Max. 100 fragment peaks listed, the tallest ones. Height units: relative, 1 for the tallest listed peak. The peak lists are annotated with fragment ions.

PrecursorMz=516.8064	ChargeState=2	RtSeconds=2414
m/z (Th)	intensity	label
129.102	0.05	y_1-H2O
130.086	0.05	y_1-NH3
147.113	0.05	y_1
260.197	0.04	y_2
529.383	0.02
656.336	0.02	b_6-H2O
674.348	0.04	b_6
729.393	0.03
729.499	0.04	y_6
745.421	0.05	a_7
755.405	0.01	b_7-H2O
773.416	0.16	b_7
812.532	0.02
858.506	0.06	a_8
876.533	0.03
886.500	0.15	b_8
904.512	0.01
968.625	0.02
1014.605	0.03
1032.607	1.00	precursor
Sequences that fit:
1. STDRLTVLK	99%
Elemental formula: C44H81N13O15 | Calculated monoisotopic mass: 1031.5975 Da | Precursor error: +0.7 ppm | Backbone bonds with an ion: 4 of 8 | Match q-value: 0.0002 | Protein's organism: Homo sapiens | Precursor neutral mass: 1031.598 Da

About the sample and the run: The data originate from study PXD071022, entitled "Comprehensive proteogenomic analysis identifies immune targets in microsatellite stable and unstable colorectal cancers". Biological source: Homo sapiens. Experimental condition: material: primary tumor tissue (colon); clinical group: gastrointestinal stromal tumor; extract: HLA class I peptides (W6/32 immunoprecipitation). The peptides were measured without protease digestion. Instrument = Orbitrap Ascend.